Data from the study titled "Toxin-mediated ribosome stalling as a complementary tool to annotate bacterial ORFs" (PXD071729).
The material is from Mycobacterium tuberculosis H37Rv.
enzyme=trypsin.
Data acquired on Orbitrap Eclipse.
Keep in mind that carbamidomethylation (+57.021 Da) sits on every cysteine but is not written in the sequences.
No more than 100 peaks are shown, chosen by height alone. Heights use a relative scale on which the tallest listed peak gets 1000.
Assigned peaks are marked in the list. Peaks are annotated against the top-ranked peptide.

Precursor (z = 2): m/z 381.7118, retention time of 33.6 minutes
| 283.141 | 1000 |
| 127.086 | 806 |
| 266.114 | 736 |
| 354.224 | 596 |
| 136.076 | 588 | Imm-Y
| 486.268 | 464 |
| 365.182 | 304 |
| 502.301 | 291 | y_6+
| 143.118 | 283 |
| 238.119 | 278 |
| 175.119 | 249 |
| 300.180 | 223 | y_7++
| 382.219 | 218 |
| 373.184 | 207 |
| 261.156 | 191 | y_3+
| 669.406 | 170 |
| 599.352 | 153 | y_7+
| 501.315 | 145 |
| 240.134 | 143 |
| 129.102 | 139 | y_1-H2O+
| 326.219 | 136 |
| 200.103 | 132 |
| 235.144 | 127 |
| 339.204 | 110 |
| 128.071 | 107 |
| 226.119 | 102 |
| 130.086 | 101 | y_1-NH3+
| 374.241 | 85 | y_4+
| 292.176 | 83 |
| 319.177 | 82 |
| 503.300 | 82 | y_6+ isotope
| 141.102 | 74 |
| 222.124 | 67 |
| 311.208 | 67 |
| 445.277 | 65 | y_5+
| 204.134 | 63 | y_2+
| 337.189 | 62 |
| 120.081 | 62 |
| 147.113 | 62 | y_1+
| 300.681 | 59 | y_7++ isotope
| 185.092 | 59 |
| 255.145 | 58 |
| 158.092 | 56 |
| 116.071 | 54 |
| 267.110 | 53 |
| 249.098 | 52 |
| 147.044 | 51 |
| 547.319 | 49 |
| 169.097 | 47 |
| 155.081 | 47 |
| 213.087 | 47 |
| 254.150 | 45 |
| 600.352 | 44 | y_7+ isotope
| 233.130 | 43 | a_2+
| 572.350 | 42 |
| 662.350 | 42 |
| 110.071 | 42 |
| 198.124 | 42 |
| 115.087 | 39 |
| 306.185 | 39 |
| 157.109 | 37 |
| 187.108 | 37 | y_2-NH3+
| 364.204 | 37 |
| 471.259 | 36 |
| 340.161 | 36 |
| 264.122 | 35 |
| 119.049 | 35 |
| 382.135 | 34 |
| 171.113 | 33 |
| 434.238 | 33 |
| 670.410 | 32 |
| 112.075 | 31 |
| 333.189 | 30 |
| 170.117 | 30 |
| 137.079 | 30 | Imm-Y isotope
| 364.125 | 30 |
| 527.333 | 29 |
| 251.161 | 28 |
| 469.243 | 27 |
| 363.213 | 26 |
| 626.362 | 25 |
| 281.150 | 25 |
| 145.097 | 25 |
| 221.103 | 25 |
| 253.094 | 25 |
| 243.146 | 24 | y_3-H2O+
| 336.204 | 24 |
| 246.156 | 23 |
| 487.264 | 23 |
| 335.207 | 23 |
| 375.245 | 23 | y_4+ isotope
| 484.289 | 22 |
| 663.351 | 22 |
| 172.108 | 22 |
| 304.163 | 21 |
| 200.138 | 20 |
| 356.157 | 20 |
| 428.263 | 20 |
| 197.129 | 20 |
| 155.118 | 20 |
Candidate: YPGAIGGK
Estimated probability: 50%
Other contenders: YPGALGGK - 50%